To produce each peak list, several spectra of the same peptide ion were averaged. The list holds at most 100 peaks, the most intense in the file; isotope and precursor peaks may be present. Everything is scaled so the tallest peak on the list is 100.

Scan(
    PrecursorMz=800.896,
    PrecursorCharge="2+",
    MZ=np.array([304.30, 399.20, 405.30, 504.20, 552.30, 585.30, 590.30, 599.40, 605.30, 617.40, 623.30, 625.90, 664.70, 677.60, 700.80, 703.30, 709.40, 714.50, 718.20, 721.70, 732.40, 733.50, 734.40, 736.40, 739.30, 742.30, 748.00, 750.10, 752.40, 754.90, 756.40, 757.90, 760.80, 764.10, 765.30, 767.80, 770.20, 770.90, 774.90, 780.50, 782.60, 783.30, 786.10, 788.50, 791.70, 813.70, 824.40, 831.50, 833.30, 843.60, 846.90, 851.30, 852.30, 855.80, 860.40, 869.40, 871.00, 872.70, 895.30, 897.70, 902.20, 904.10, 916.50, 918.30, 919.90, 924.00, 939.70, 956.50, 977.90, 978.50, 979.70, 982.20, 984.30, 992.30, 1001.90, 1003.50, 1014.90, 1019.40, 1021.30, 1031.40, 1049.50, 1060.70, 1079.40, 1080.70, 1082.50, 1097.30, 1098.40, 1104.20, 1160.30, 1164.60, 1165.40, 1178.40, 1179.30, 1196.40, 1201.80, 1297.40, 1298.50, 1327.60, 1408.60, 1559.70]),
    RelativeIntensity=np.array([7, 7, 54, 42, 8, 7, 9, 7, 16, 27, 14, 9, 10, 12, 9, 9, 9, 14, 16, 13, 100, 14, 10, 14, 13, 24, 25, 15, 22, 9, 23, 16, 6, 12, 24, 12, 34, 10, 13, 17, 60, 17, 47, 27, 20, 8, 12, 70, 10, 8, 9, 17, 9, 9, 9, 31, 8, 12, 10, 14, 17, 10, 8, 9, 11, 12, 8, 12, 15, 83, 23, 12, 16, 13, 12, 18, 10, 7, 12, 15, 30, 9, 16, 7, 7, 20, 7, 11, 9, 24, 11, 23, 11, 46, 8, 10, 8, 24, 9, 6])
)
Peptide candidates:
1. SSVYDAFVDLVTER	high
Modifications: none; Molecular formula: C71H109N17O25; Matched intensity: 44%; Bond coverage: 10 of 13; Protein match: Succinate-semialdehyde dehydrogenase [NADP(+)] 1 (ssd1, Q9US47); Position in protein: 313-326; Residues the ladder does not order: S1-V3, E13-R14
Identified fragments:
304.30	y2
405.30	y3
504.20	y4
552.30	b5
599.40	y5-H2O
605.30	b6-H2O
617.40	y5
623.30	b6
732.40	y6
733.50	y6 iso1
752.40	b7-H2O
770.20	b7
831.50	y7
851.30	b8-H2O
852.30	b8-H2O iso1
869.40	b8
978.50	y8
984.30	b9
1049.50	y9
1079.40	b10-H2O
1097.30	b10
1098.40	b10 iso1
1164.60	y10
1165.40	y10 iso1
1196.40	b11
1327.60	y11
1408.60	b13-H2O or y12-H2O

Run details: In terms of species, the sample is from Schizosaccharomyces pombe. Spectra were acquired by CID fragmentation. Fragment m/z values are accurate only to about 0.5.